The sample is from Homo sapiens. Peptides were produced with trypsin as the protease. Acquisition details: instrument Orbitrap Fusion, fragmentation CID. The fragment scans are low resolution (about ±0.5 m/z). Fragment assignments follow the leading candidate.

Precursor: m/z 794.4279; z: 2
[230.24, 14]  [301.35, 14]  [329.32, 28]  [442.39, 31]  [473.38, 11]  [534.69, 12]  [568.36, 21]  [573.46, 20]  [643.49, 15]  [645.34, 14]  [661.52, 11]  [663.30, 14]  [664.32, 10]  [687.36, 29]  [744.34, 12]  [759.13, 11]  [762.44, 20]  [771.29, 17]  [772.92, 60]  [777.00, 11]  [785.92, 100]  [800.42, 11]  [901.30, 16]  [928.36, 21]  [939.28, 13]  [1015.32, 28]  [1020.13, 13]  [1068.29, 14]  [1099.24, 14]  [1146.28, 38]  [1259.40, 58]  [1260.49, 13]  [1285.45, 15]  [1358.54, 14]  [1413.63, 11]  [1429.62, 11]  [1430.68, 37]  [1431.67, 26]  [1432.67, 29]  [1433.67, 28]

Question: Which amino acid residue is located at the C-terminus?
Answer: R (arginine).

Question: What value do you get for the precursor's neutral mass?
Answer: M = (m/z − 1.00728) × 2 = 1586.841 Da.

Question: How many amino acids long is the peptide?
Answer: It has 12 residues.

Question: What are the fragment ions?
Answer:
b1: 329.32
b2: 442.39
b3 or y10²⁺: 573.46
b4: 687.36
y7-NH3: 771.29
b5: 800.42
y8: 901.30
b6: 928.36
y9: 1015.32
y10: 1146.28
y11: 1259.40
y11 iso1: 1260.49
b9: 1285.45
b11: 1413.63

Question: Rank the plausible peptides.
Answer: (tmt)-VLMNLQNNEAGR
P(correct): 99%

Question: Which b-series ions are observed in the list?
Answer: b1, b2, b4, b5, b6, b9 and b11.